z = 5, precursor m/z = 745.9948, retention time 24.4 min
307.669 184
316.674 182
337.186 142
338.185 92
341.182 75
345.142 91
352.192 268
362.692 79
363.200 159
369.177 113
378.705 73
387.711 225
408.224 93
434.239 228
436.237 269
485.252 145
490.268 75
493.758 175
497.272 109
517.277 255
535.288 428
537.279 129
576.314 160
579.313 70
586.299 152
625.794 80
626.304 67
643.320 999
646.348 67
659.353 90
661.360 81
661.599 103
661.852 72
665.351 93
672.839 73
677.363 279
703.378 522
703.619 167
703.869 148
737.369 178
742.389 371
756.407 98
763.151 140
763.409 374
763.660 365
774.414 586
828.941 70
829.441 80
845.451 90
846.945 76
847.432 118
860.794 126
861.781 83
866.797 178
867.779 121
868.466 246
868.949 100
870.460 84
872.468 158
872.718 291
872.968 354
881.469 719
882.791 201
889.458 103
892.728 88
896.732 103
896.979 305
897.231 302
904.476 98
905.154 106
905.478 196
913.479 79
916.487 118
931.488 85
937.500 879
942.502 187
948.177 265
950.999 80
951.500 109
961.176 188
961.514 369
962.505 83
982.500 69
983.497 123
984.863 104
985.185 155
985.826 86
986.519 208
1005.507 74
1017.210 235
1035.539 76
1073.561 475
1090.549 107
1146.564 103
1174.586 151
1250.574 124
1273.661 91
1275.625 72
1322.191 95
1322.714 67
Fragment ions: 338.19 is y2 +YR; 485.25 is y3 +F; 586.30 is y4 +T; 643.32 is y5 +G; 742.39 is y6 +V; 889.46 is y7 +F; 986.52 is y8 +P; 493.76 is y8^2; 1073.56 is y9 +S; 537.28 is y9^2; 1174.59 is y10 +T; 1273.66 is y11 +V; 846.95 is y15^2; 881.47 is y24^3; 905.15 is y25^3 +A; 937.50 is y26^3 +P; 961.18 is y27^3 +A; 984.86 is y28^3 +A; 1017.21 is y29^3 +P; 337.19 is b4; 434.24 is b5 +P; 576.31 is b7 +AA; 677.36 is b8 +T; 774.41 is b9 +P; 845.45 is b10 +A; 916.49 is b11 +A; 626.30 is y5-NH3; 362.69 is y6-H2O^2; 659.35 is b8-H2O; 756.41 is b9-H2O; 341.18 is internal PAAT; 369.18 is internal PAAE; 408.22 is internal PAAPA; 497.27 is internal PAAEK; 535.29 is internal PPPAAT; 961.51 is y27^3 13C
Likeliest peptide: AAPPPAATPAAPAPAAEKPVEKPGHQVTSPFVGTFYR - near certain
Modifications: none; Bond coverage: 20 of 36; Taxon: Myxococcus xanthus; Cleavage: one end was not made by the enzyme; Residues whose order the peaks leave open: A1-P4, P14-K22, P23-Q26, Y36-R37

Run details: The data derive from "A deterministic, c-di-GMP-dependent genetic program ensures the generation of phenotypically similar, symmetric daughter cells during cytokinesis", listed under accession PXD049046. The sample analysed here came from Myxococcus xanthus. The study asks how the diguanylate cyclase DmxA is recruited to the cell division site in Myxococcus xanthus and how its cytokinesis-timed c-di-GMP burst yields phenotypically similar daughter cells. Proximity labelling with miniTurbo-tagged baits (DmxA, FtsK) versus an sfGFP-miniTurbo control was used in cephalexin-treated cells to find divisome partners. Experimental condition: material: cells; treatment: biotin 100 µM and cephalexin 35 µg/ml; time: 4 h; medium: 1% CTT liquid medium; extract: streptavidin enrichment of biotinylated proteins, on-bead tryptic digest. Proteins were digested with trypsin. The instrument was Orbitrap Exploris 480, and the fragmentation method was HCD.